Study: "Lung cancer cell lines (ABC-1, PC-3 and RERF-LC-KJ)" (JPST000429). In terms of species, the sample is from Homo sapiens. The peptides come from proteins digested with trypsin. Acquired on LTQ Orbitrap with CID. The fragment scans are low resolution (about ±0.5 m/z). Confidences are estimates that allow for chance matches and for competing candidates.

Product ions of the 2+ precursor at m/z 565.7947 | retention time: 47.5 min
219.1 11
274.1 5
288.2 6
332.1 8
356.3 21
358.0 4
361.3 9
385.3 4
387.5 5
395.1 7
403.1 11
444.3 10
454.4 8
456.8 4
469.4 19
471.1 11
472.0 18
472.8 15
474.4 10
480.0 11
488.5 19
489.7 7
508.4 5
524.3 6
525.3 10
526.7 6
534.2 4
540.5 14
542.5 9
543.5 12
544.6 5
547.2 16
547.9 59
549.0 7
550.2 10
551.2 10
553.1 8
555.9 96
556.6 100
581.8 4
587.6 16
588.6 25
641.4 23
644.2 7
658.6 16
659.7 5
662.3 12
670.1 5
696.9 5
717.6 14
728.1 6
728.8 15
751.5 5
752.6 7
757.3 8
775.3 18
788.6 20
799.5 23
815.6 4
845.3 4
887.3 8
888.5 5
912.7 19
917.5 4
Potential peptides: {"SMIASTAITVH": 0.99}
Mods: none
Error: -4.7 ppm
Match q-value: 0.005
Protein's organism: Homo sapiens
Precursor neutral mass: 1129.575 Da
Termini: one end was not made by the enzyme
Ions assigned:
* 356.3 = y(3)
* 469.4 = y(4)
* 540.5 = y(5)
* 641.4 = y(6)
* 799.5 = y(8)
* 912.7 = y(9)
* 219.1 = b(2)
* 403.1 = b(4)
* 662.3 = b(7)
* 775.3 = b(8)
* 385.3 = b(4)-H2O
* 556.6 = precursor-H2O^2